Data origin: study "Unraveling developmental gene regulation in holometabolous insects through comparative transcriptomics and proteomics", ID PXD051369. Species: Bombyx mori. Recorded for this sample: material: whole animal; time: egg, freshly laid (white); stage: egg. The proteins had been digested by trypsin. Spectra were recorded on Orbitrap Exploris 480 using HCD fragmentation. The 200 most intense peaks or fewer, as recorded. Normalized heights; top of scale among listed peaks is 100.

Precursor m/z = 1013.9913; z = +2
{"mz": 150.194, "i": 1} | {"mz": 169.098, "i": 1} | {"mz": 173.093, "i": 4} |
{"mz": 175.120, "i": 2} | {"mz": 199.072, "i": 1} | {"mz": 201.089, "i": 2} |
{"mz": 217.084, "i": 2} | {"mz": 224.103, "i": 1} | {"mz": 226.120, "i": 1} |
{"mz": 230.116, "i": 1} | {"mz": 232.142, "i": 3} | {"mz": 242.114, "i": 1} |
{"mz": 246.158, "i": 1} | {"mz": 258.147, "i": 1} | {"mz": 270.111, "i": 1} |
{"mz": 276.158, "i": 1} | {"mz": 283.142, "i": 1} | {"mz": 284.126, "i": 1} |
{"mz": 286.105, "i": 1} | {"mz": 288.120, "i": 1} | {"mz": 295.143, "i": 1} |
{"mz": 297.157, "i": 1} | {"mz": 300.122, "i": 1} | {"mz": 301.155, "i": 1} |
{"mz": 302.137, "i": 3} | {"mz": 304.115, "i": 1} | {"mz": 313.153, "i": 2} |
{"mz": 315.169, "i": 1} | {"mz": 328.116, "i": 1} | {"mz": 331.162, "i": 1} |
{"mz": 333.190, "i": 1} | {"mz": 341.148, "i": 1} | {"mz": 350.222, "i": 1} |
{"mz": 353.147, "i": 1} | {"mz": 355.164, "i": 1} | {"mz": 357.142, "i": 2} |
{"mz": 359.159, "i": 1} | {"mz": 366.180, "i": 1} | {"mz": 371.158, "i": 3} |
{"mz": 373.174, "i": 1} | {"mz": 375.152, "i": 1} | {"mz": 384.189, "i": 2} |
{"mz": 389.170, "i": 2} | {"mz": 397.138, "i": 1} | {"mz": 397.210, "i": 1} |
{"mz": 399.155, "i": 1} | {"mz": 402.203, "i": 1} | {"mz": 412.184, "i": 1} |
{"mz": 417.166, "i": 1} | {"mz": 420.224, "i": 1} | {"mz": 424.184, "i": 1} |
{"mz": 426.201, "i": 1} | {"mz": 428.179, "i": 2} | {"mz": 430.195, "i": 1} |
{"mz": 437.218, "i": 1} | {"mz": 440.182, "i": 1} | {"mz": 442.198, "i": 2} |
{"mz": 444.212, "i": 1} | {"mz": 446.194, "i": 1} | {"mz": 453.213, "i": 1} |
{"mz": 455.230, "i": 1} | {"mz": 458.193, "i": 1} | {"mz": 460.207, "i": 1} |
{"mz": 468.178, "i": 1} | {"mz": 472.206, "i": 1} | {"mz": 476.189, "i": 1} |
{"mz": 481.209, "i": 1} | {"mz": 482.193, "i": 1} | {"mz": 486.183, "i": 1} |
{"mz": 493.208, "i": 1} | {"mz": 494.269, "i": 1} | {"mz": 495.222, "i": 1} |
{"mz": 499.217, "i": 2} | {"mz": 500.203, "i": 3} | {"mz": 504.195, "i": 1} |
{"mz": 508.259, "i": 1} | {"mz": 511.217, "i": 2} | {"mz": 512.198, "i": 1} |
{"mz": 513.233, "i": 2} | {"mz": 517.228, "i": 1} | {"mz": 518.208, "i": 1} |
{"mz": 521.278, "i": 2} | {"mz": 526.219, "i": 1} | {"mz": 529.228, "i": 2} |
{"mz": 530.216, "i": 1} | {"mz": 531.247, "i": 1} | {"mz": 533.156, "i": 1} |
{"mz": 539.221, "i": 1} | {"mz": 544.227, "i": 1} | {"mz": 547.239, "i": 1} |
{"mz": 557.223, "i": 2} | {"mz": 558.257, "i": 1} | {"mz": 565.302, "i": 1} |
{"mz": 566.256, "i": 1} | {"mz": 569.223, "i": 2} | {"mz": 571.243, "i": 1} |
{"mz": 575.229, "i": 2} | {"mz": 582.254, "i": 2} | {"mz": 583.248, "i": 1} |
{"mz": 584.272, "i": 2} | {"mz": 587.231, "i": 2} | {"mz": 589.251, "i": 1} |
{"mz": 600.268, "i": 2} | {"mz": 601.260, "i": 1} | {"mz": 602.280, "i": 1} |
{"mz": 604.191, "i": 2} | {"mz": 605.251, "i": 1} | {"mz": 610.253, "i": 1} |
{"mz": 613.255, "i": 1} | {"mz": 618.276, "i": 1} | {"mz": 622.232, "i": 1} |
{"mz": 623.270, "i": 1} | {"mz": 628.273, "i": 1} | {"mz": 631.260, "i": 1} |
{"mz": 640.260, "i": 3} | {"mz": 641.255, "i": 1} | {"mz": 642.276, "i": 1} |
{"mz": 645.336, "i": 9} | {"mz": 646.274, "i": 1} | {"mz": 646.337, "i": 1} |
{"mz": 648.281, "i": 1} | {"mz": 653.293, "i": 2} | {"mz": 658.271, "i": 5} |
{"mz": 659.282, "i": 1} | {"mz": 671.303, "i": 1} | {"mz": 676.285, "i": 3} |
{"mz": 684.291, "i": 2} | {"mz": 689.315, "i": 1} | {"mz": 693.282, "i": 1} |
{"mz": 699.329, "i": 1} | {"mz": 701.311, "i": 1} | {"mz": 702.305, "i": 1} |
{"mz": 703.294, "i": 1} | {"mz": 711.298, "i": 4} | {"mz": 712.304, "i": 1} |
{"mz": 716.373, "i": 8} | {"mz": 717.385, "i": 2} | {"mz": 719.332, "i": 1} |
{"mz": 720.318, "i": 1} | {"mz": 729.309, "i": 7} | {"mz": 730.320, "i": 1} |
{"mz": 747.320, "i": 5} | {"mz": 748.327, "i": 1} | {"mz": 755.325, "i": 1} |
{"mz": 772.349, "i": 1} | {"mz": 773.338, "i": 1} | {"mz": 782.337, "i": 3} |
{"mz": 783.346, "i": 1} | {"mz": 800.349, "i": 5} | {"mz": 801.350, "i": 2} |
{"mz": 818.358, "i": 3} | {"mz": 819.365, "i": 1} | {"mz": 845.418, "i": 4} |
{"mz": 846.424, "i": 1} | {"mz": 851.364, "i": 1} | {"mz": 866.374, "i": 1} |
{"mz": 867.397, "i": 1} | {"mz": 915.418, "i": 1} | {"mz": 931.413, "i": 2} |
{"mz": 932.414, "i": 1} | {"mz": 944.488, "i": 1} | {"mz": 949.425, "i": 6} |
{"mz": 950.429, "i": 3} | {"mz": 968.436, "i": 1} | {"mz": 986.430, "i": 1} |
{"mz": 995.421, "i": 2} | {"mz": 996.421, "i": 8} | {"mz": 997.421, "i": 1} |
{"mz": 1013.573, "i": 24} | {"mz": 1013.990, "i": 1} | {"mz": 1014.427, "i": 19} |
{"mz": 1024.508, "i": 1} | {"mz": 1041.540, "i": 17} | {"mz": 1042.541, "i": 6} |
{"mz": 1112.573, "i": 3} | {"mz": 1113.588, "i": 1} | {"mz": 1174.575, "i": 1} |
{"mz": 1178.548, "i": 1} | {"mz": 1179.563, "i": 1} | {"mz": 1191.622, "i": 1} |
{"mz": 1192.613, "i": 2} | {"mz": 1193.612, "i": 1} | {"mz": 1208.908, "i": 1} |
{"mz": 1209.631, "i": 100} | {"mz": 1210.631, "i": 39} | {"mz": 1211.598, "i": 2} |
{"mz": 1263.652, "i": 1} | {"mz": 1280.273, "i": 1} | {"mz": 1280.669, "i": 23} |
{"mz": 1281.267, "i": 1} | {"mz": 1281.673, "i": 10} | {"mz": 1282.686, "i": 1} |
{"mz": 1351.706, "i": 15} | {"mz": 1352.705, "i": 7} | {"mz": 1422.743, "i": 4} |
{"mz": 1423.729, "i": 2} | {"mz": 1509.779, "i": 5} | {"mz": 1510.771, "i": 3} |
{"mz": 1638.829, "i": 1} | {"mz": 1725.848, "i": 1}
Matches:
1. TAESESAAAPAPVEAPQSSAR	99%
Molecular formula: C83H135N25O34
Precursor mass error: +3.8 ppm
Matched intensity: 64%
Cleavages seen: 18 of 20
Protein: Protein CDV3 homolog (A0A8R2QX23)
Measured neutral mass: 2025.968 Da
Residues whose order the peaks leave open: T1-A2, P16-Q17
Interpreted peaks: 175.120 (y1), 246.158 (y2), 333.190 (y3), 420.224 (y4), 645.336 (y6), 716.373 (y7), 845.418 (y8), 944.488 (y9), 1041.540 (y10), 521.278 (y10^2+), 1112.573 (y11), 1209.631 (y12), 1280.669 (y13), 1351.706 (y14), 1422.743 (y15), 1509.779 (y16), 1638.829 (y17), 1725.848 (y18), 173.093 (b2), 302.137 (b3), 389.170 (b4), 518.208 (b5), 605.251 (b6), 676.285 (b7), 747.320 (b8), 818.358 (b9), 915.418 (b10), 1024.508 (y10-NH3), 1191.622 (y12-H2O), 1192.613 (y12-NH3), 1263.652 (y13-NH3), 284.126 (b3-H2O), 371.158 (b4-H2O), 500.203 (b5-H2O), 587.231 (b6-H2O), 658.271 (b7-H2O), 729.309 (b8-H2O), 800.349 (b9-H2O), 968.436 (b11-H2O), 1013.990 (parent^2+), 169.098 (internal AP), 199.072 (internal ES-H2O), 201.089 (internal AE), 217.084 (internal ES), 226.120 (internal PQ), 230.116 (internal SAA), 270.111 (internal AES-H2O), 286.105 (internal SES-H2O), 288.120 (internal AES), 295.143 (internal PQS-H2O), 297.157 (internal APQ), 301.155 (internal SAAA), 304.115 (internal SES), 313.153 (internal PQS), 359.159 (internal ESAA), 375.152 (internal SESA), 384.189 (internal APQS), 397.210 (internal APVE), 417.166 (internal AESE), 426.201 (internal EAPQ), 565.302 (internal PAPVEA), 646.337 (y6 isotope), 748.327 (b8 isotope), 801.350 (b9-H2O isotope), 819.365 (b9 isotope), 846.424 (y8 isotope), 1042.541 (y10 isotope), 1193.612 (y12-NH3 isotope), 1210.631 (y12 isotope), 1281.673 (y13 isotope), 1282.686 (y13 2nd isotope), 1352.705 (y14 isotope), 1510.771 (y16 isotope)